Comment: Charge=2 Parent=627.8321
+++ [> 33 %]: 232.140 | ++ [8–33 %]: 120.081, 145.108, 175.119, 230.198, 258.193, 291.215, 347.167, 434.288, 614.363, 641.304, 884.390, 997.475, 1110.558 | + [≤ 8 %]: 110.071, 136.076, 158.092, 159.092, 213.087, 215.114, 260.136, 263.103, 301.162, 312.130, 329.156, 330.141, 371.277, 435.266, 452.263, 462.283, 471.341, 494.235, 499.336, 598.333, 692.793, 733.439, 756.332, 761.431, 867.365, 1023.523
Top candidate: (itraq4)-LLQDFFN(deam)GR (99%)
PTMs: an iTRAQ 4-plex tag on the N-terminus and deamidation on N7
Formula: C55[13C]3H87N14[15N]O16
Mass error: -2.4 ppm
Bond coverage: 8 of 8
Measured neutral mass: 1253.650 Da
Fragment matches: 232.140 -> y2, 145.108 -> cleaved tag, 120.081 -> imm(F), 614.363 -> b4, 258.193 -> b1, 641.304 -> y5, 997.475 -> y8, 347.167 -> y3, 175.119 -> y1, 230.198 -> a1, 884.390 -> y7, 330.141 -> y3-17, 499.336 -> b3, 756.332 -> y6, 371.277 -> b2, 158.092 -> y1-17, 761.431 -> b5, 215.114 -> y2-17, 329.156 -> y3-18, 867.365 -> y7-17, 263.103 -> int. DF, 494.235 -> y4, 1023.523 -> b7, 733.439 -> a5, 471.341 -> a3

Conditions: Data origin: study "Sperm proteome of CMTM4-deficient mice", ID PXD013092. In terms of species, the sample is from Mus musculus. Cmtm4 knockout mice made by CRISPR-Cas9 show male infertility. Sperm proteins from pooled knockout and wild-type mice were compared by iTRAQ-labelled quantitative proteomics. Digestion of the proteins employed trypsin. MS/MS acquired on Q Exactive.